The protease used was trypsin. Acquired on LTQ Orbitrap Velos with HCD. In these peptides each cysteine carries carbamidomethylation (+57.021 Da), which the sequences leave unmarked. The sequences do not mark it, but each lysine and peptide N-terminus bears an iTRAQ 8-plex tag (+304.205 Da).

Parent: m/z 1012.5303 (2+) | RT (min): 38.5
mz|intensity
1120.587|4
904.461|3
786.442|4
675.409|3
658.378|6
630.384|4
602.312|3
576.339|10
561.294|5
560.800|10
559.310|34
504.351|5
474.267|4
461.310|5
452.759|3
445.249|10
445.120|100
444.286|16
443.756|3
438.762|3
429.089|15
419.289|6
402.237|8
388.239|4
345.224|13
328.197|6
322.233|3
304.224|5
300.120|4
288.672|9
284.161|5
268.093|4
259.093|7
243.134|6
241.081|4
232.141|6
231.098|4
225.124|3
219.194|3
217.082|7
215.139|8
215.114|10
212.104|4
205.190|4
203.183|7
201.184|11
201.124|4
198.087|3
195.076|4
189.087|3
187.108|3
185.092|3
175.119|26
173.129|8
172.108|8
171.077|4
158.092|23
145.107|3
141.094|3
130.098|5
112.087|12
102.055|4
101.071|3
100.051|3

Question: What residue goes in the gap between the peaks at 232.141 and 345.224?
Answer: They sit 113.083 apart, and that matches leucine or isoleucine (L/I) (residue mass 113.084).

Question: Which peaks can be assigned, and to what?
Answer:
175.119,y1
232.141,y2
345.224,y3
474.267,y4
904.461,y8
461.310,b1
576.339,b2
675.409,b3
1120.587,b7
560.800,b7++
158.092,y1-NH3
215.114,y2-NH3
328.197,y3-NH3
559.310,b2-NH3
658.378,b3-NH3
786.442,b4-NH3
602.312,b8-H2O++
101.071,Imm-Q
102.055,Imm-E
112.087,Imm-R-NH3
561.294,b7++ isotope

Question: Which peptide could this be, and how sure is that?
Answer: {"RDVQTTDTSIEELGR": 0.99}

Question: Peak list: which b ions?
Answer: b1, b2, b3 and b7.

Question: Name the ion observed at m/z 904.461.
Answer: Ion y8 is the peak at m/z 904.461: the last 8 residues (TSIEELGR), charge 1+.

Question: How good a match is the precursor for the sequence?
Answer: Using the theoretical m/z of 1012.5317, one obtains an error of -1.4 ppm.